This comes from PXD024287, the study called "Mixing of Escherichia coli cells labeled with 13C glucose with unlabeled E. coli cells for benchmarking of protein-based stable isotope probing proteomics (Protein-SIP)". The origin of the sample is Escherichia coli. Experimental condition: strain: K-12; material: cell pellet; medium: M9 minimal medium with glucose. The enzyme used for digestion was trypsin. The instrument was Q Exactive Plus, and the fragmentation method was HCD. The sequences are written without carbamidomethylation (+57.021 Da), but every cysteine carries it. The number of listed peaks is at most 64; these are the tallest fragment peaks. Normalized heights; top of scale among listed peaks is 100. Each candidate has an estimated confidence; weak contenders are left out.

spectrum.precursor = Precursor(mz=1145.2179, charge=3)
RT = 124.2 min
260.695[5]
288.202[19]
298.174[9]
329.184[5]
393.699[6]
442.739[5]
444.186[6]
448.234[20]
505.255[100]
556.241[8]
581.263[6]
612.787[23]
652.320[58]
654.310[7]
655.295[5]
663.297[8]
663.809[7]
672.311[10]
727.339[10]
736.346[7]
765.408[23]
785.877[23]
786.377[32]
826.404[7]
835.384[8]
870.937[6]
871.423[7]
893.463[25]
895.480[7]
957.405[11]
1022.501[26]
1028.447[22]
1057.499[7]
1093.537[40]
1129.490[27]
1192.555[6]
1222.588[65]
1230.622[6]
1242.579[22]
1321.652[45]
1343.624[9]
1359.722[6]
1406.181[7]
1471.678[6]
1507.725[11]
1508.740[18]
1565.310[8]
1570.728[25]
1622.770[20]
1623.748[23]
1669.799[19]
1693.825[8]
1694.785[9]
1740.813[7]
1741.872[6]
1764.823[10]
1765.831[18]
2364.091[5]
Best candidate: HAVSADDNFATLTQVVAADWVEAEQLFGCLR, high
Formula: C151H229N41O49S
Monoisotopic mass: 3432.6409 Da
Mass error: -2.6 ppm
Bond coverage: 22 of 30
Protein's organism: Escherichia coli
Precursor neutral mass: 3432.632 Da
Fragment matches:
260.695[5] (n/a)
288.202[19] (y2+)
298.174[9] (n/a)
329.184[5] (int(TQV))
393.699[6] (n/a)
442.739[5] (n/a)
444.186[6] (int(AADW))
448.234[20] (y3+)
505.255[100] (y4+)
556.241[8] (b11-H2O++)
581.263[6] (b6+)
612.787[23] (b12-H2O++)
652.320[58] (y5+)
654.310[7] (n/a)
655.295[5] (n/a)
663.297[8] (b13-H2O++)
663.809[7] (b13-NH3++)
672.311[10] (b13++)
727.339[10] (b14-H2O++)
736.346[7] (b14++)
765.408[23] (y6+)
785.877[23] (b15++)
786.377[32] (b15++ isotope)
826.404[7] (b16-H2O++)
835.384[8] (n/a)
870.937[6] (b17++)
871.423[7] (n/a)
893.463[25] (y7+)
895.480[7] (n/a)
957.405[11] (b9+)
1022.501[26] (y8+)
1028.447[22] (b10+)
1057.499[7] (n/a)
1093.537[40] (y9+)
1129.490[27] (b11+)
1192.555[6] (n/a)
1222.588[65] (y10+)
1230.622[6] (y22-NH3++)
1242.579[22] (b12+)
1321.652[45] (y11+)
1343.624[9] (b13+)
1359.722[6] (n/a)
1406.181[7] (n/a)
1471.678[6] (b14+)
1507.725[11] (y12+)
1508.740[18] (y12+ isotope)
1565.310[8] (n/a)
1570.728[25] (b15+)
1622.770[20] (y13+)
1623.748[23] (n/a)
1669.799[19] (b16+)
1693.825[8] (y14+)
1694.785[9] (n/a)
1740.813[7] (n/a)
1741.872[6] (n/a)
1764.823[10] (y15+)
1765.831[18] (y15+ isotope)
2364.091[5] (n/a)